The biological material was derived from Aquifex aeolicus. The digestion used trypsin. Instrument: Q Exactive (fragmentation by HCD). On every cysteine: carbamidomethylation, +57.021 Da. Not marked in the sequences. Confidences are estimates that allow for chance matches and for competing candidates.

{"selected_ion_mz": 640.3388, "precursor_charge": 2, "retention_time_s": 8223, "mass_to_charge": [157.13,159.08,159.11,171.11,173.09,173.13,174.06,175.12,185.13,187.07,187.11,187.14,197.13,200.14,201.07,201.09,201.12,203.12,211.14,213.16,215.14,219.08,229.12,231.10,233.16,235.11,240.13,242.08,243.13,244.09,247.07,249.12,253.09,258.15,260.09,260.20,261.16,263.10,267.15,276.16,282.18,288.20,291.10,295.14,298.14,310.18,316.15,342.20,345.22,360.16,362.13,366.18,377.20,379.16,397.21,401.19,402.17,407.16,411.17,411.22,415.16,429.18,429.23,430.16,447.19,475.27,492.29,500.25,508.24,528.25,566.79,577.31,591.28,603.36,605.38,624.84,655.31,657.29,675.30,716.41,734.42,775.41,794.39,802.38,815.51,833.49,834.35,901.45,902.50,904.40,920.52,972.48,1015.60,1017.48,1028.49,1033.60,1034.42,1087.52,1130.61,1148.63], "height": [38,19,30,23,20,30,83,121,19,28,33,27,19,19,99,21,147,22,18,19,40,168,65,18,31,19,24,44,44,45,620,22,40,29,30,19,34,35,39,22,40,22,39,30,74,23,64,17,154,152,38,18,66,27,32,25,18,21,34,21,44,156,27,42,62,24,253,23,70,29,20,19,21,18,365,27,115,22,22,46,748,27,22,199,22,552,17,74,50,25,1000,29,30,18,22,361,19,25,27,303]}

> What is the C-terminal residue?
Arginine, i.e. R.

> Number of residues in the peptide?
11 residues long.

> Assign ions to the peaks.
y(1) = 175.12, y(2) = 288.20, y(3) = 345.22, y(4) = 492.29, y(5) = 605.38, y(6) = 734.42, y(7) = 833.49, y(8) = 920.52, y(9) = 1033.60, y(10) = 1148.63, b(2) = 247.07, b(3) = 360.16, b(4) = 447.19, b(6) = 675.30, y(4)-NH3 = 475.27, y(6)-H2O = 716.41, y(8)-H2O = 902.50, y(9)-H2O = 1015.60, b(4)-H2O = 429.18, b(5)-H2O = 528.25, b(6)-H2O = 657.29, a(2) = 219.08, int. SV-CO = 159.11, int. GI = 171.11, int. LS-CO = 173.13, int. SV = 187.11, int. LS = 201.12, int. EL-CO = 215.14, int. DL = 229.12, int. LF-CO = 233.16, int. EL = 243.13, int. LF = 261.16, int. DLS-H2O = 298.14, int. DLS = 316.15, int. VEL = 342.20, int. LSVE = 429.23

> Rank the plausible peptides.
MDLSVELFGIR
Confidence: 0.99
Looks chimeric with: GSDFLADQDAVFFMTEK/3 at m/z 640.96, with b(3) = 260.09, y(2) = 276.16, y(3) = 377.20, b(4) = 407.16, y(4) = 508.24, b(6) = 591.28, y(5) = 655.31, y(6) = 802.38, y(7) = 901.45, y(8) = 972.48, y(9) = 1087.52